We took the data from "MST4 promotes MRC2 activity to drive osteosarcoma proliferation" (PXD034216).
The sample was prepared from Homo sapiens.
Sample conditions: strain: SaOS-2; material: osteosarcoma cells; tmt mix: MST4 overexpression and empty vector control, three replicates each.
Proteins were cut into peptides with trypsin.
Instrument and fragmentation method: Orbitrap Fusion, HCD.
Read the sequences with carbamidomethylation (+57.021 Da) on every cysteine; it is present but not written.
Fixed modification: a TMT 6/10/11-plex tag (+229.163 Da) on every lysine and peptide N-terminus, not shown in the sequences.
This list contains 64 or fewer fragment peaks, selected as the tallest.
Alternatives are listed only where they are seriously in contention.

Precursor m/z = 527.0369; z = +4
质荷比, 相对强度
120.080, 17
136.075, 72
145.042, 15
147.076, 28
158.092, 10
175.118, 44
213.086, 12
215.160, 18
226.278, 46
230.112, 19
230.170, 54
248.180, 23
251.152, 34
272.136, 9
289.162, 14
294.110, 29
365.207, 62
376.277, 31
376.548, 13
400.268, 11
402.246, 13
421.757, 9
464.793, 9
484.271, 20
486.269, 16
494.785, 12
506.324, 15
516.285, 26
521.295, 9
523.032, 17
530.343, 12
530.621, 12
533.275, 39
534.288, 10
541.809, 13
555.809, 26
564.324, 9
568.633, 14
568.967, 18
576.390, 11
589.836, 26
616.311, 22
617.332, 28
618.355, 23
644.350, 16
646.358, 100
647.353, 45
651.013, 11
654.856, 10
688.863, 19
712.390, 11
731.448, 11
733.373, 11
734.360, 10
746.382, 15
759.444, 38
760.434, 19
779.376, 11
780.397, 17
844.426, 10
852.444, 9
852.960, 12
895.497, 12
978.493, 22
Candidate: RN(+0.98)LDIERPTYTNLNR, probability 99%
Modifications: deamidation on N2; Elemental formula: C87[13C]4H150N27[15N]O29; Precursor mass error: -2.0 ppm; Matched intensity: 45%; Backbone bonds with an ion: 12 of 14; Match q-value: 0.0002; Precursor neutral mass: 2104.118 Da; Stretches of unproven order: R1-N2, P8-T9
Annotation:
* 136.075 = Y immonium
* 158.092 = y1-17
* 175.118 = y1
* 230.170 = intact tag
* 251.152 = b2^2+
* 272.136 = y2-17
* 289.162 = y2
* 365.207 = b4^2+
* 376.548 = b7^3+
* 402.246 = y3
* 421.757 = b5^2+
* 484.271 = b2-17
* 486.269 = b6^2+
* 516.285 = y4
* 530.621 = b11^3+
* 555.809 = b7-17^2+
* 564.324 = b7^2+
* 568.633 = b12^3+
* 568.967 = b12^3+ M+1
* 617.332 = y5
* 644.350 = b14^3+
* 654.856 = b9-17^2+
* 688.863 = y11^2+
* 712.390 = b4-17
* 746.382 = y12^2+
* 780.397 = y6
* 852.444 = b12^2+
* 978.493 = y8